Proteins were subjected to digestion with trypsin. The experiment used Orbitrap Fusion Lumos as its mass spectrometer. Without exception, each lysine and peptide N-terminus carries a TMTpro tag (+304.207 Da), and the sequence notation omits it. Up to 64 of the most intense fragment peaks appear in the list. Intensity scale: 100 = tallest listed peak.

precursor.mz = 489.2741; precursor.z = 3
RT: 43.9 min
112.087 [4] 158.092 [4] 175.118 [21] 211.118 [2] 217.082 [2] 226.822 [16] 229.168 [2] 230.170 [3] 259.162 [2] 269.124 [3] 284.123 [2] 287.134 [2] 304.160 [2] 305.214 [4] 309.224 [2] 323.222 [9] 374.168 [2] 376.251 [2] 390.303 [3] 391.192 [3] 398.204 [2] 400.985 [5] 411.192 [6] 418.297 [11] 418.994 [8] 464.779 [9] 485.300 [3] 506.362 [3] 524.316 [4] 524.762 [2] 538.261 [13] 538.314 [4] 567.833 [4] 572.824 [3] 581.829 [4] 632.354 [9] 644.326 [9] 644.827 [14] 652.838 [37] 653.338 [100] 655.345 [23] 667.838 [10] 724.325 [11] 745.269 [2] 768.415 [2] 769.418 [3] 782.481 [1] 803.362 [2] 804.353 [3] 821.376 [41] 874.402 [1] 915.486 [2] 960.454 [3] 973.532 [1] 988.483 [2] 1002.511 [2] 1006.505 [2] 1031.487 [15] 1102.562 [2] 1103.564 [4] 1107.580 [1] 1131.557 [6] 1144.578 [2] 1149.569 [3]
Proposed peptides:
1) IARPGEFSER (confidence 0.99)
Modified residues: only the fixed ones; Precursor mass error: -0.3 ppm; Backbone bonds with an ion: 7 of 9; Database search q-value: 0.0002
Annotated peaks: 821.38 y7, 175.12 y1, 1031.49 y9-NH3, 538.26 y4, 418.30 b1, 724.33 y6, 464.78 b6++, 323.22 b3++, 411.19 y7++, 305.21 cleaved tag, 581.83 b8++, 112.09 Imm-R-NH3, 538.31 b7++, 158.09 y1-NH3, 804.35 y7-NH3, 391.19 y3, 390.30 a1, 960.45 y8-NH3, 572.82 b8-H2O++, 287.13 y2-NH3, 284.12 internal PGE, 524.76 y9++, 803.36 y7-H2O, 374.17 y3-NH3, 304.16 y2, 782.48 b5-NH3